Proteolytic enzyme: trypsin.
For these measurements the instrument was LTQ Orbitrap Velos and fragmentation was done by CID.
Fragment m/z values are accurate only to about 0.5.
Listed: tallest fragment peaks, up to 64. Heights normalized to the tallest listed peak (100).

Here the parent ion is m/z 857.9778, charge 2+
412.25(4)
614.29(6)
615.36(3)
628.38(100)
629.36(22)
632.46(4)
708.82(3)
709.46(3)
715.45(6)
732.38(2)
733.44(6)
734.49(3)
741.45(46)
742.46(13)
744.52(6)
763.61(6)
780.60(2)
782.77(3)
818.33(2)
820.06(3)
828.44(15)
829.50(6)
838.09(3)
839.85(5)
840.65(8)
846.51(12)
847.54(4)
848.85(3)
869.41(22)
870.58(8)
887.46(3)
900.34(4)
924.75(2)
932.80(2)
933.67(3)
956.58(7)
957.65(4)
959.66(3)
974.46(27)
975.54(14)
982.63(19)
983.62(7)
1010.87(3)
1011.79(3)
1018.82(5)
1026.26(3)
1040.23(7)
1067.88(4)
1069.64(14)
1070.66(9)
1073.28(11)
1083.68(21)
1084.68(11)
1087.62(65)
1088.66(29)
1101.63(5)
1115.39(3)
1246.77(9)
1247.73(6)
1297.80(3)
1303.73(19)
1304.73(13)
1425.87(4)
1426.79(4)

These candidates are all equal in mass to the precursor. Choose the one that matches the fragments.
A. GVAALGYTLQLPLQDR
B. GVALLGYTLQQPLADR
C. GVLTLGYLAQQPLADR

A - GVAALGYTLQLPLQDR.

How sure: very strong, 99%
Ion assignments: 412.25 is b5, 614.29 is b7-H2O, 628.38 is y5, 629.36 is y5 M+1, 632.46 is b7, 715.45 is b8-H2O, 733.44 is b8, 734.49 is b8 M+1, 741.45 is y6, 742.46 is y6 M+1, 744.52 is y13^2, 828.44 is b9-H2O, 846.51 is b9, 847.54 is b9 M+1, 869.41 is y7, 870.58 is y7 M+1, 956.58 is b10-H2O, 974.46 is b10, 975.54 is b10 M+1, 982.63 is y8, 983.62 is y8 M+1, 1069.64 is b11-H2O, 1083.68 is y9, 1084.68 is y9 M+1, 1087.62 is b11, 1088.66 is b11 M+1, 1246.77 is y10, 1247.73 is y10 M+1, 1297.80 is b13, 1303.73 is y11, 1304.73 is y11 M+1, 1425.87 is b14, 1426.79 is b14 M+1